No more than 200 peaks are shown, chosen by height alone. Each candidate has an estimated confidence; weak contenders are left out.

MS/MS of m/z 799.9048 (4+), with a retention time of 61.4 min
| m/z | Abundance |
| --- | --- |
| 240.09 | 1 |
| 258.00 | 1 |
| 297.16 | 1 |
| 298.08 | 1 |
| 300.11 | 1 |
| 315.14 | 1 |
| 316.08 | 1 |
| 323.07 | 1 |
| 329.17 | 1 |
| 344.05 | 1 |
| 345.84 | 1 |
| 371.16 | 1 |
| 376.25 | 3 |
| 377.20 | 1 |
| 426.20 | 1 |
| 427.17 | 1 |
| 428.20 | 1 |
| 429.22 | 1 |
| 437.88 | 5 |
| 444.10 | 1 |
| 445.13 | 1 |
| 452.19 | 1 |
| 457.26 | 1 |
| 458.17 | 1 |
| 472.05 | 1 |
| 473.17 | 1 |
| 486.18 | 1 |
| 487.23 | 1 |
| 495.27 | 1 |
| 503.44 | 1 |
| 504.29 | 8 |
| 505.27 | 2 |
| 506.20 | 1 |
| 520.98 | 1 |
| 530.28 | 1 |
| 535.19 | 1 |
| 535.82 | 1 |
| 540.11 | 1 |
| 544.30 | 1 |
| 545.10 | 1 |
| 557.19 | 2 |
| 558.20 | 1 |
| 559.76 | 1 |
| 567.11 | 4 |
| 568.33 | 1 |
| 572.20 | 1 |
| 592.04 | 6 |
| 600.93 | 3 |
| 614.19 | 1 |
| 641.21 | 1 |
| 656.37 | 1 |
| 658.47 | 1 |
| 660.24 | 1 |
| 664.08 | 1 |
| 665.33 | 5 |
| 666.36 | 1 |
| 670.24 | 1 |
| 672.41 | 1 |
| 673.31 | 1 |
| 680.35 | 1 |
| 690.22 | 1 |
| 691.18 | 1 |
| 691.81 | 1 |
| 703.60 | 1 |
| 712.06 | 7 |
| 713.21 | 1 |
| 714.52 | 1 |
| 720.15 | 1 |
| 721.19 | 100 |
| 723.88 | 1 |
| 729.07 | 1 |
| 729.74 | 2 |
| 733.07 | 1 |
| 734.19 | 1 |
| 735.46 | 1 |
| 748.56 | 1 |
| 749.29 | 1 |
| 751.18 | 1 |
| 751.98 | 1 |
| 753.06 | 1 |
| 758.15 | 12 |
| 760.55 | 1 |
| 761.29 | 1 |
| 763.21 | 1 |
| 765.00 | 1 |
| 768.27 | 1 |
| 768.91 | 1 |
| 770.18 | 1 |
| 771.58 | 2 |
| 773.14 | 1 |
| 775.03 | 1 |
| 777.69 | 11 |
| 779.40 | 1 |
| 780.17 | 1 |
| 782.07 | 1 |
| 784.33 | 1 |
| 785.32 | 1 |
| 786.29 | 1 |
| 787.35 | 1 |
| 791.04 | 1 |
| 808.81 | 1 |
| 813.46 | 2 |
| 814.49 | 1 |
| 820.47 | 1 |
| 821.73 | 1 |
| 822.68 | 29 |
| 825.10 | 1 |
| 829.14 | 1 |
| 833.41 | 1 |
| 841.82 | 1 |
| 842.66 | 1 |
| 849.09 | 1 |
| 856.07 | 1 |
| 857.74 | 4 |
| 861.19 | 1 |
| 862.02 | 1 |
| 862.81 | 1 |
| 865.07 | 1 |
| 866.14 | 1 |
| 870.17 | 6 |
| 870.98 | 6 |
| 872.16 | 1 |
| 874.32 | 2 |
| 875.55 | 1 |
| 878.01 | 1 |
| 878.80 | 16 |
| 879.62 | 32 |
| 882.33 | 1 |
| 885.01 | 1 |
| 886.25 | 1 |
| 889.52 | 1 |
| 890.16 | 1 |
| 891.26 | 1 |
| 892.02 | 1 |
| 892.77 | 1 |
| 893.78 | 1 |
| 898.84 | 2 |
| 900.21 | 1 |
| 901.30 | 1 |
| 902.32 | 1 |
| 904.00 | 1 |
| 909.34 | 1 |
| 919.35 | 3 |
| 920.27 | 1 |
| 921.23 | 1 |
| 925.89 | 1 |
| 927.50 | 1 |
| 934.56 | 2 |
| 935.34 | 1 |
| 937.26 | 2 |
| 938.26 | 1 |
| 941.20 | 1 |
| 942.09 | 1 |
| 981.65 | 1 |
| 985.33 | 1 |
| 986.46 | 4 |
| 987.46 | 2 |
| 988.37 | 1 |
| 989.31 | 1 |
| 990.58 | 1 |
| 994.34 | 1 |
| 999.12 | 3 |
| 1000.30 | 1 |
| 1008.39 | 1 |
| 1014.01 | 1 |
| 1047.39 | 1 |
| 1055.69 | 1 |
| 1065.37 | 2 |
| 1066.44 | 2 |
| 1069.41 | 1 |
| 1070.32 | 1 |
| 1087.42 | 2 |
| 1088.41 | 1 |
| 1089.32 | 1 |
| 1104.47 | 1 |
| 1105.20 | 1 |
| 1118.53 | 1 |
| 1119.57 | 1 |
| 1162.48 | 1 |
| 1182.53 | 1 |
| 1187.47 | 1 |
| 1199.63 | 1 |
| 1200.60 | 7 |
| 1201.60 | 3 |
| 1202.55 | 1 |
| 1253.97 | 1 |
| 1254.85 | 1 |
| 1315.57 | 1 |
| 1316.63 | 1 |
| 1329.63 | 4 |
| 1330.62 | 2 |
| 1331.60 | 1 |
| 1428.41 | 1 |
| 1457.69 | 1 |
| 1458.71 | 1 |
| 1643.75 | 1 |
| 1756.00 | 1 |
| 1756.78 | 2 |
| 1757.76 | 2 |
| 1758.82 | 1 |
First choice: [TMT6plex]-VGAN[Deamidated]GEVETLEQGELPPQEDPSWQK[TMT6plex] (confidence 90%)
Chemical formula: C134[13C]8H220N32[15N]2O49 | Calculated monoisotopic mass: 3195.5977 Da | Share of listed intensity explained: 57% | Cleavages seen: 10 of 24 | Source protein: Transcriptional repressor CTCF (CTCF, P49711) | Taxon: Homo sapiens | Precursor neutral mass: 3195.590 Da | Residues whose order the peaks leave open: V1-E8, Q12-G13, P16-D20, P21-W23
Annotation: 376.25 (y1 +K[TMT6plex]), 504.29 (y2 +Q), 874.32 (y5 +PSW), 437.88 (y5++), 721.19 (y10++), 777.69 (y11++ +L), 934.56 (y14++ +QGE), 999.12 (y15++ +E), 986.46 (b8), 1087.42 (b9 +T), 1200.60 (b10 +L), 600.93 (b10++), 1329.63 (b11 +E), 665.33 (b11++), 758.15 (b13++ +QG), 822.68 (b14++ +E), 1756.78 (b15 +L), 878.80 (b15++), 813.46 (b14-H2O++), 377.20 (y1 M+1), 505.27 (y2 M+1), 987.46 (b8 M+1), 1088.41 (b9 M+1), 1330.62 (b11 M+1), 1757.76 (b15 M+1)

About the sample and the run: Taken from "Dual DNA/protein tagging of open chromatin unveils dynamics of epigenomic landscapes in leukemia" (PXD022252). The sample comes from Homo sapiens. Biotin-labelled nuclear lysates enriched on streptavidin beads, on-bead LysC/trypsin digestion, TMT labelling, pooling, basic reversed-phase fractionation into 24 fractions; nanoLC on Accucore C18, Orbitrap Fusion with SPS-MS3 TMT quantification. Recorded for this sample: material: nuclear lysate; extract: streptavidin enrichment of biotin-tagged chromatin proteins. Protein digestion was performed with trypsin. The instrument was LTQ Orbitrap, and the fragmentation method was CID. Fragments were measured at unit resolution, so match them within 0.5 m/z.